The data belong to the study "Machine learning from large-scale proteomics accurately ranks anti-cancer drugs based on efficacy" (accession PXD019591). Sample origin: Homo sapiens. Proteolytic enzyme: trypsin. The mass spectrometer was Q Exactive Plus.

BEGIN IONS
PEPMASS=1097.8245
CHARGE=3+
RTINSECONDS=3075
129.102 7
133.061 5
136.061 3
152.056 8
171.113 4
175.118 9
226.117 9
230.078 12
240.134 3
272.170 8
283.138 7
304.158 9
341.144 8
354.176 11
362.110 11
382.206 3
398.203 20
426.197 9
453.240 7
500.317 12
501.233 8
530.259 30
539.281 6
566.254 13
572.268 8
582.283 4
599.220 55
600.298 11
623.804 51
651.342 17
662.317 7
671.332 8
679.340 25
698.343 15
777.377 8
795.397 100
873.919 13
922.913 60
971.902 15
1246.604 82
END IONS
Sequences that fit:
- VAESAAAAPQGGPELPPS[Phospho]PAS[Phospho]PPEQPPAPEER	90%
Mods: phosphorylation on S18 and phosphorylation on S21 | Molecular formula: C136H213N37O54P2 | Calculated mass: 3290.4534 Da | Bonds covered: 10 of 31 | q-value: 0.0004 | Protein's organism: Homo sapiens | Observed mass: 3290.452 Da
Peaks accounted for: 171.113: b_2, 175.118: y_1, 226.117: internal PQ, 240.134: internal AAP, 283.138: internal PQG, 304.158: y_2, 341.144: internal GGPE, 354.176: internal APQG, 362.110: internal PPS[Phospho], 398.203: y_7++, 530.259: y_4, 566.254: internal PQGGPE, 582.283: b_7-H2O, 600.298: b_7, 623.804: y_11++, 671.332: b_8, 698.343: y_6, 777.377: y_7-H2O, 795.397: y_7, 922.913: y_17-H3PO4++, 971.902: y_17++, 1246.604: y_11